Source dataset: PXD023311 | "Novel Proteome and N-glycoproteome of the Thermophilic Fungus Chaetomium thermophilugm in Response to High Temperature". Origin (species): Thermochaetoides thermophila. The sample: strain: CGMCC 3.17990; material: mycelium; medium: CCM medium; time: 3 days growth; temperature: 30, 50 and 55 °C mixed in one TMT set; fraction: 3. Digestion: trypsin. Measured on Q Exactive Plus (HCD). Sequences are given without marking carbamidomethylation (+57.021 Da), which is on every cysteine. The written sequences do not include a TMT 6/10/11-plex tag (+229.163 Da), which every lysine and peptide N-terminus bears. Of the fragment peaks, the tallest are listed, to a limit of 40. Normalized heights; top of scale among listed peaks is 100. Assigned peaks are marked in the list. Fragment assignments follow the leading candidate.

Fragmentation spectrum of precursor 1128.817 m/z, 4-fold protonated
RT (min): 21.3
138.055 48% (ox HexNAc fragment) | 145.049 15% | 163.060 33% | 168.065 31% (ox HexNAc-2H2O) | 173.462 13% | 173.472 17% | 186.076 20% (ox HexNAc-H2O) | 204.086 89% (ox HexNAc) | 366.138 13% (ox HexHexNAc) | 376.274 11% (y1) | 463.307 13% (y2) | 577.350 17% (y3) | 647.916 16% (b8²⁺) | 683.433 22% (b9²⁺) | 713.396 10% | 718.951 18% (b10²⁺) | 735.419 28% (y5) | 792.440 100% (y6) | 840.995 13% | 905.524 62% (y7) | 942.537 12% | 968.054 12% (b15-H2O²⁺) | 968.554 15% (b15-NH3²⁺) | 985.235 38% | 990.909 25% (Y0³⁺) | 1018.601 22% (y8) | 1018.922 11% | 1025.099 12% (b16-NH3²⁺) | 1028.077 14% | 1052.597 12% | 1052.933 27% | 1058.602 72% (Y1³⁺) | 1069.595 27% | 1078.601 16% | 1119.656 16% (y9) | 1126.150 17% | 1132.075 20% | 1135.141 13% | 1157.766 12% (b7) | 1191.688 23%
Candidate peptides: {"KLSGVTIHAAN[Glycan:HexNAc2Hex7]ETATILGGTNSK with an M+1 precursor": 0.90}
Chemical formula: C179[13C]12H323N34[15N]3O85
Intensity explained: 67%
Backbone bonds with an ion: 12 of 22
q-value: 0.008
Protein match: Putative FAD binding protein (CTHT_0046740, G0S9Q6)
Location: 139-161
Measured neutral mass: 4511.239 Da (M+1 peak)
Stretches of unproven order: K1-I7, N11-A14, G19-T20